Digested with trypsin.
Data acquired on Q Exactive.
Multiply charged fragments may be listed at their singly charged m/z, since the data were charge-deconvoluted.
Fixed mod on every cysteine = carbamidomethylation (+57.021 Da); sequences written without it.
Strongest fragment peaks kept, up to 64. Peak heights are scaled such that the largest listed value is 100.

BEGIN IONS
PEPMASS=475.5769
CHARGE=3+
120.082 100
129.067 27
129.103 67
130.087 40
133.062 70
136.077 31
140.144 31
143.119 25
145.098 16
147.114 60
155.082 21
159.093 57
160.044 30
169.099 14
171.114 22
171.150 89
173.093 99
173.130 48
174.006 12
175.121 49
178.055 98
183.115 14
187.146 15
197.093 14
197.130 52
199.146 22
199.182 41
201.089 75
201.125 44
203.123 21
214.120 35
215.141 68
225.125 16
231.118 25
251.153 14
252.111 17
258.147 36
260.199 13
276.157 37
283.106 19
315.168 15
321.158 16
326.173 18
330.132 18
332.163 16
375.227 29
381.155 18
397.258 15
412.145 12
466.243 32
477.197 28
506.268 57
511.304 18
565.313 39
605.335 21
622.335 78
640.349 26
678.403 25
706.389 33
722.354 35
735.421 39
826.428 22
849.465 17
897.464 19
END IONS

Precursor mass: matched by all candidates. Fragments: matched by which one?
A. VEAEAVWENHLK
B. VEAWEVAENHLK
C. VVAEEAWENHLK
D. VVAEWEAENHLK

Answer: C
b and y ions matched to peaks: 6 for A, 5 for B, 8 for C and 6 for D.

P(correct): 99%
Peak labels: a2 at 171.150 | y5-H2O at 622.335 | y1-H2O at 129.103 | y1 at 147.114 | immonium W at 159.093 | y1-NH3 at 130.087 | y5 at 640.349 | b2 at 199.146 | y6 at 826.428 | y7 at 897.464 | y4 at 511.304 | ENH internal at 381.155 | AEE internal at 330.132 | y3 at 397.258 | y2 at 260.199